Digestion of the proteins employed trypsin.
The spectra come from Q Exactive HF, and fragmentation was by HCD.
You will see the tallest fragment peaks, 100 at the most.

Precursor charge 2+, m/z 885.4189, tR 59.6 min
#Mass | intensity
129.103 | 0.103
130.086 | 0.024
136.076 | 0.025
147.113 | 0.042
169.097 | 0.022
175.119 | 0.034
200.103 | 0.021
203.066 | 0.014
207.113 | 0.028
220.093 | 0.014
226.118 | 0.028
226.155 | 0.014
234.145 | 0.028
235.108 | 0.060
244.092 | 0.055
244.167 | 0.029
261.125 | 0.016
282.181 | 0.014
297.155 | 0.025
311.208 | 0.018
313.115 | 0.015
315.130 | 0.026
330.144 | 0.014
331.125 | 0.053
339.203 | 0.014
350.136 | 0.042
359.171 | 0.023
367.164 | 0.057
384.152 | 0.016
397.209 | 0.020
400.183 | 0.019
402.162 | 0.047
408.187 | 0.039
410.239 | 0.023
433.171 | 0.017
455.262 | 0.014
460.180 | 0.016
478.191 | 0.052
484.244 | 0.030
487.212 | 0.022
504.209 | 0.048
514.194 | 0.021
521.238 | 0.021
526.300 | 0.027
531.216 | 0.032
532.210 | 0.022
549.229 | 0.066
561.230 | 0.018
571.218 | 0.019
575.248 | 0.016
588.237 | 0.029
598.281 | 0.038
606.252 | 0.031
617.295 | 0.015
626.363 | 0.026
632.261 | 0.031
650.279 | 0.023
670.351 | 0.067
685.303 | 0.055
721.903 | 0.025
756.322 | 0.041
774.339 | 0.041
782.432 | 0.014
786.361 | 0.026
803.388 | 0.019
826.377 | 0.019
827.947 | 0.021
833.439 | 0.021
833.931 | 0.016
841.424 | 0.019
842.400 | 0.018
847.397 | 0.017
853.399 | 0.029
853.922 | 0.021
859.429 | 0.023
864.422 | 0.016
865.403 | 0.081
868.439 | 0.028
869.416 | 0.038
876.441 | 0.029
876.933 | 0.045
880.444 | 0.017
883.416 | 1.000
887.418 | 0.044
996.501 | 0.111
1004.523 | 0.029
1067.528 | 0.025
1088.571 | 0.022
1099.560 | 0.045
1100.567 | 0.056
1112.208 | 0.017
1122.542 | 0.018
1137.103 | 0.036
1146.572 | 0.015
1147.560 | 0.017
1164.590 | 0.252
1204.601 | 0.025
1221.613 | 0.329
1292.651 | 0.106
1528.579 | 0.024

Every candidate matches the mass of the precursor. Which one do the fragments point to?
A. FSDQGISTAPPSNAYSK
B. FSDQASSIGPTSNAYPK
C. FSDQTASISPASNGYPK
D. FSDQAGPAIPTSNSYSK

It is D, FSDQAGPAIPTSNSYSK. Ion types: b and y; matched: 8 for A, 8 for B, 7 for C and 19 for D.

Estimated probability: 99%
Labelled peaks: 147.113: y1+, 234.145: y2+, 397.209: y3+, 484.244: y4+, 598.281: y5+, 786.361: y7+, 883.416: y8+, 996.501: y9+, 1067.528: y10+, 1164.590: y11+, 1221.613: y12+, 1292.651: y13+, 235.108: b2+, 350.136: b3+, 478.191: b4+, 549.229: b5+, 606.252: b6+, 774.339: b8+, 887.418: b9+, 129.103: y1-H2O+, 130.086: y1-NH3+, 865.403: y8-H2O+, 1146.572: y11-H2O+, 1147.560: y11-NH3+, 1204.601: y12-NH3+, 460.180: b4-H2O+, 531.216: b5-H2O+, 532.210: b5-NH3+, 588.237: b6-H2O+, 756.322: b8-H2O+, 869.416: b9-H2O+, 207.113: a2+, 521.238: a5+, 859.429: a9+, 169.097: int. PA, 200.103: int. QA, 203.066: int. SD, 226.118: int. AGP, 244.092: int. DQ, 282.181: int. PAI, 297.155: int. AGPA, 313.115: int. SDQ-H2O, 315.130: int. DQA, 331.125: int. SDQ, 339.203: int. GPAI, 400.183: int. PTSN, 402.162: int. SDQA, 487.212: int. PTSNS, 650.279: int. PTSNSY, 136.076: Y immonium